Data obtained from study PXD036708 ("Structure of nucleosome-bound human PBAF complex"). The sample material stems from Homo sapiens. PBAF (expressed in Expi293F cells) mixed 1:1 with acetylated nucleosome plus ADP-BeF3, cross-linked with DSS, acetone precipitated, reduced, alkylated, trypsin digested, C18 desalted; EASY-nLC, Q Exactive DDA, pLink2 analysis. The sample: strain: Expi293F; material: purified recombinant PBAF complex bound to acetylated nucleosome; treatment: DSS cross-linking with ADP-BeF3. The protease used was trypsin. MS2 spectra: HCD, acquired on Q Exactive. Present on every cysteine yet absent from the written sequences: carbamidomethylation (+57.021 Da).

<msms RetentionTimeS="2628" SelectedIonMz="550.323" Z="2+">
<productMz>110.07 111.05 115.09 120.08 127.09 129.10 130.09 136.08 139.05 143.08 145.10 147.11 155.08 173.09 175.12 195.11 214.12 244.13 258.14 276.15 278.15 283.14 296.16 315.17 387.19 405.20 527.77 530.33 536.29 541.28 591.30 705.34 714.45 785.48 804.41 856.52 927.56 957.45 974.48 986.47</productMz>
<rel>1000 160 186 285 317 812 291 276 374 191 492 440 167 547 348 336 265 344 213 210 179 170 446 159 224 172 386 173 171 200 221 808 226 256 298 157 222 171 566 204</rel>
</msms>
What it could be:
* TAAAAALAAAAVK (confident)
Modifications: none | Calculated mass: 1098.6397 Da | Matched intensity: 36% | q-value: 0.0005 | Precursor neutral mass: 1098.631 Da | Order not shown by the fragments: T1-A2, A6-L7, A8-V12
Fragment ions: y1-18 = 129.10, b2 = 173.09, a2 = 145.10, y1 = 147.11, b3 = 244.13, y1-17 = 130.09, internal-AAA = 214.12, y9 = 785.48, y8 = 714.45, y11 = 927.56, y6 = 530.33, b2-18 = 155.08, b4 = 315.17, y10 = 856.52